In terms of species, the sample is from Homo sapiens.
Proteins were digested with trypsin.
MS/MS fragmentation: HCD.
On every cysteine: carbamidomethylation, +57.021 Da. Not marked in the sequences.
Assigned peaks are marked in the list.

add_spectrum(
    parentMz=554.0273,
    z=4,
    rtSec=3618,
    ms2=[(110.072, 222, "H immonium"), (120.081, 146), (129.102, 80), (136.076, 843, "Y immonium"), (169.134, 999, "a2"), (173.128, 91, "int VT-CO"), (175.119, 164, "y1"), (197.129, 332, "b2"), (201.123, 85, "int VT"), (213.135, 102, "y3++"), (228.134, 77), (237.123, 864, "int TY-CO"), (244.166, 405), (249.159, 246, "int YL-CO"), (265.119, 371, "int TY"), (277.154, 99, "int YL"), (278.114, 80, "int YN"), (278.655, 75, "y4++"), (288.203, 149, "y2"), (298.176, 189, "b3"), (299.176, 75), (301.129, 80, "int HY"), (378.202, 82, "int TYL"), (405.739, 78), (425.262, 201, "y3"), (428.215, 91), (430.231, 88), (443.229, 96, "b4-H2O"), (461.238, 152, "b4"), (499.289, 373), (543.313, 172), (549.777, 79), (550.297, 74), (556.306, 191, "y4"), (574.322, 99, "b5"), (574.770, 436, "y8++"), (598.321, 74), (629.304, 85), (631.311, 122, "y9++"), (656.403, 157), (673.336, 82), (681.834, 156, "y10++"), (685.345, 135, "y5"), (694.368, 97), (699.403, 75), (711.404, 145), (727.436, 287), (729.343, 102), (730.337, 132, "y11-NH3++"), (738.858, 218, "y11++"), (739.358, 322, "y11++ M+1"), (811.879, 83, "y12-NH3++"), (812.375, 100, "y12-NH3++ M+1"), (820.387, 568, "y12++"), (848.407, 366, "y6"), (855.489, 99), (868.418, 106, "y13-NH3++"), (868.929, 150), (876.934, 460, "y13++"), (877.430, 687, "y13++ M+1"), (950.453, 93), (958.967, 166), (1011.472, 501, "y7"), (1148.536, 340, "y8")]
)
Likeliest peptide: PVTYLYNTLHYYEMHLR
Est. probability: 0.99
Not ruled out: none in contention
Source protein: Mediator of RNA polymerase II transcription subunit 23 (MED23, Q9ULK4) | Species: Homo sapiens